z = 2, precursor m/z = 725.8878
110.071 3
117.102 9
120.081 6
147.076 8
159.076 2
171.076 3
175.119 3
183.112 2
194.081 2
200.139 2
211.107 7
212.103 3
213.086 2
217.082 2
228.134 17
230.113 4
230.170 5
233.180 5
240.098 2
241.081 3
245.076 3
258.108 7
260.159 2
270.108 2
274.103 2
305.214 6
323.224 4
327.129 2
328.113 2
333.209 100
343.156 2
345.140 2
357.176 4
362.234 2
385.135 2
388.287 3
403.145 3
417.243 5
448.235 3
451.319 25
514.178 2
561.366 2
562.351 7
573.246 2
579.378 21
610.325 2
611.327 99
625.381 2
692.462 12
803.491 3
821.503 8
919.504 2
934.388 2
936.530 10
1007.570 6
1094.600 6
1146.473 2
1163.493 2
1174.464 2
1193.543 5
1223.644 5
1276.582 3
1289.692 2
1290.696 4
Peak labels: 200.139 = a2 | 211.107 = b2-NH3 | 228.134 = b2 | 274.103 = internal-SAD | 305.214 = whole tag | 327.129 = internal-QES-H2O | 345.140 = internal-QES | 357.176 = b3 | 403.145 = internal-ESAD | 451.319 = y1 | 561.366 = y2-H2O | 562.351 = y2-NH3 | 579.378 = y2 | 692.462 = y3 | 803.491 = y4-H2O | 821.503 = y4 | 919.504 = y5-NH3 | 936.530 = y5 | 1007.570 = y6 | 1094.600 = y7 | 1223.644 = y8
Match: VQESADELQK[+304.2071] - secure, 99%
Elemental formula: C55[13C]7H104N14[15N]2O23
Matched intensity: 32%
Cleavages seen: 8 of 9
Taxon: Homo sapiens
Stretches of unproven order: V1-Q2

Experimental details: Sample: Homo sapiens. Proteolysis: trypsin. Fragment spectra were generated by HCD and measured on Orbitrap Exploris 480.